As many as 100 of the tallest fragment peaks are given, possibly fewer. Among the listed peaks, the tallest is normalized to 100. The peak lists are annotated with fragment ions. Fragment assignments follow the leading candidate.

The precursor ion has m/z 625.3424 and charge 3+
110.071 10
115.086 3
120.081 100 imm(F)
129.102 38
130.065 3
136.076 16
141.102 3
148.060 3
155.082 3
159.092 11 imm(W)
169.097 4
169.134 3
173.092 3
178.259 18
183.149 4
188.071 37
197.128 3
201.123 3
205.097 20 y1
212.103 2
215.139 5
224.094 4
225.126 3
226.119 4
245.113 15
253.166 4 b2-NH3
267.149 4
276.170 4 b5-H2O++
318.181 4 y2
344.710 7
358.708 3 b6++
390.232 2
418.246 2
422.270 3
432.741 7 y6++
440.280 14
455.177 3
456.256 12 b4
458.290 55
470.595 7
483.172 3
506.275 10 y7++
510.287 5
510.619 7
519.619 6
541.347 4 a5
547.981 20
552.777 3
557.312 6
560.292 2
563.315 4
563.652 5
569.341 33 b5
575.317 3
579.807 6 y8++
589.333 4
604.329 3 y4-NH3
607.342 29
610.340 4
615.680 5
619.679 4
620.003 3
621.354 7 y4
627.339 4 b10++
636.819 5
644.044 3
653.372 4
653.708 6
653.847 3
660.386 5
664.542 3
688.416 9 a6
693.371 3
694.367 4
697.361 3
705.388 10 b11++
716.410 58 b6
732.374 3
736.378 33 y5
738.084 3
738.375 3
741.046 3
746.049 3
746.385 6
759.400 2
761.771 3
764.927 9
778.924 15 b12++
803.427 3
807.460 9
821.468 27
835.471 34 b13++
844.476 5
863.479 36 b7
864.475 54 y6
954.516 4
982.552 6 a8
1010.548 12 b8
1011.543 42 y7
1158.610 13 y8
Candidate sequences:
  IRGEIFFFKDRFIW (99%)
Formula: C94H132N22O19
Monoisotopic mass: 1873.0039 Da
Bond coverage: 10 of 13
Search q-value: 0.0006
From protein: 72 kDa type IV collagenase (MMP2, P08253)
Position in protein: 481-494
Species: Homo sapiens

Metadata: The biological material was derived from Homo sapiens. Experimental condition: material: brain tumor tissue; clinical group: medulloblastoma; extract: HLA class II immunoprecipitation (Tü39 and L243). Take into account that no protease digestion was applied to these peptides. Acquired on Orbitrap Fusion Lumos with HCD.